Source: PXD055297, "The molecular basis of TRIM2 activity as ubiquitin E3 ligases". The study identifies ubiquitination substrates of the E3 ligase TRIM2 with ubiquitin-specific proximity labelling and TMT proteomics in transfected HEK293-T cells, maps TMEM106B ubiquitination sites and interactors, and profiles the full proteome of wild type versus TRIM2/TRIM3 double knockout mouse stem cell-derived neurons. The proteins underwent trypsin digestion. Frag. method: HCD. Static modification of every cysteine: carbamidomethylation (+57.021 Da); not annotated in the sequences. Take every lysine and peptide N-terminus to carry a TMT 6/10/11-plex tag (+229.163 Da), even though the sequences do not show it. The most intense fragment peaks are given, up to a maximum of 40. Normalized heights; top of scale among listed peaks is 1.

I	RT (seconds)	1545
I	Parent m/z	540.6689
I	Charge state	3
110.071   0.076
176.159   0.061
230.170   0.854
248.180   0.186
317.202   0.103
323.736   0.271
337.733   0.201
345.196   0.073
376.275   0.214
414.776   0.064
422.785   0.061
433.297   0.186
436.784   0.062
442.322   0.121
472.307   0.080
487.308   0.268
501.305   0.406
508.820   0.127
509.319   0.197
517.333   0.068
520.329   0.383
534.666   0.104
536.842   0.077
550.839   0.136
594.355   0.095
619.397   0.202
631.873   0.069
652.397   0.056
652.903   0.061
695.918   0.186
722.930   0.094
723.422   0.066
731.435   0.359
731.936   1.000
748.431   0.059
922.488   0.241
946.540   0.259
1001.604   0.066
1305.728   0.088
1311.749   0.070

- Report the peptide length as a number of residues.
  It has 9 residues.

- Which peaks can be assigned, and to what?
  - 376.28: y1+
- 433.30: y2+
- 520.33: y3+
- 619.40: y4+
- 946.54: y7+
- 652.40: y8++
- 317.20: b1+
- 337.73: b2++
- 436.78: b4++
- 1001.60: b5+
- 501.31: b5++
- 550.84: b6++
- 594.36: b7++
- 534.67: p-H2O+++
- 230.17: cleaved tag
- 652.90: y8++ iso1

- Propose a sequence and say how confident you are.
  {"SKPTEVSGK": "99%"}

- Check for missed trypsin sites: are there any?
  Zero missed sites.